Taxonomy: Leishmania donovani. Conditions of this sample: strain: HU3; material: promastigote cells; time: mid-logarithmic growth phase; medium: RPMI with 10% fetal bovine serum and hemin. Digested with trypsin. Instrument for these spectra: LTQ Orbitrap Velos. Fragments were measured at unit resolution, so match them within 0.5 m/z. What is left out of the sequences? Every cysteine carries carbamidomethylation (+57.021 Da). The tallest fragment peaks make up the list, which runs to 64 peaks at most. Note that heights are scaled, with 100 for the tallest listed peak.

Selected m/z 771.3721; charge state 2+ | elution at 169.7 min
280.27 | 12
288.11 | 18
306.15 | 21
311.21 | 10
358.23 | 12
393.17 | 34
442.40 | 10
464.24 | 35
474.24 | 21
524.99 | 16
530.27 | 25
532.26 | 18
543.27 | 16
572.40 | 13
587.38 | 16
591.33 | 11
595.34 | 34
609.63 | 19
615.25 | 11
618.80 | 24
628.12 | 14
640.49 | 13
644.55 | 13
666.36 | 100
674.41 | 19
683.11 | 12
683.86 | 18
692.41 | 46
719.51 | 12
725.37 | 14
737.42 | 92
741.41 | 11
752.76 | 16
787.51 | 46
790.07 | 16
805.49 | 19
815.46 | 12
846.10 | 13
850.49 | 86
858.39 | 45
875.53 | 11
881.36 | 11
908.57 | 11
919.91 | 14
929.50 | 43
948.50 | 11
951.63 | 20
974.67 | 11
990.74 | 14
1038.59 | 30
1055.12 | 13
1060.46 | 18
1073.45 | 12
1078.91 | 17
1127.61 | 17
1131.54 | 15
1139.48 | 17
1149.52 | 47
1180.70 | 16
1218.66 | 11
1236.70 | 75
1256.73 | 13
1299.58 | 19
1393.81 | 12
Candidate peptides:
#1 GTFPTGMLAAMASMR, 0.99
Modifications: none
Molecular formula: C65H108N18O19S3
Monoisotopic mass: 1540.7200 Da
Explained intensity: 59%
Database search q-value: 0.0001
Measured neutral mass: 1540.730 Da
Assigned peaks:
280.27 | 12 n/a
288.11 | 18 b3-H2O
306.15 | 21 y2 or b3
311.21 | 10 n/a
358.23 | 12 n/a
393.17 | 34 y3
442.40 | 10 n/a
464.24 | 35 y4
474.24 | 21 n/a
524.99 | 16 n/a
530.27 | 25 n/a
532.26 | 18 n/a
543.27 | 16 b6-H2O
572.40 | 13 n/a
587.38 | 16 n/a
591.33 | 11 n/a
595.34 | 34 y5
609.63 | 19 n/a
615.25 | 11 n/a
618.80 | 24 n/a
628.12 | 14 n/a
640.49 | 13 n/a
644.55 | 13 n/a
666.36 | 100 y6
674.41 | 19 b7-H2O
683.11 | 12 n/a
683.86 | 18 n/a
692.41 | 46 b7
719.51 | 12 n/a
725.37 | 14 n/a
737.42 | 92 y7
741.41 | 11 n/a
752.76 | 16 n/a
787.51 | 46 b8-H2O
790.07 | 16 n/a
805.49 | 19 b8
815.46 | 12 n/a
846.10 | 13 n/a
850.49 | 86 y8
858.39 | 45 b9-H2O
875.53 | 11 n/a
881.36 | 11 n/a
908.57 | 11 n/a
919.91 | 14 n/a
929.50 | 43 b10-H2O
948.50 | 11 n/a
951.63 | 20 n/a
974.67 | 11 n/a
990.74 | 14 n/a
1038.59 | 30 y10
1055.12 | 13 n/a
1060.46 | 18 b11-H2O
1073.45 | 12 n/a
1078.91 | 17 n/a
1127.61 | 17 n/a
1131.54 | 15 b12-H2O
1139.48 | 17 y11
1149.52 | 47 b12
1180.70 | 16 n/a
1218.66 | 11 b13-H2O or y12-H2O
1236.70 | 75 y12
1256.73 | 13 n/a
1299.58 | 19 n/a
1393.81 | 12 n/a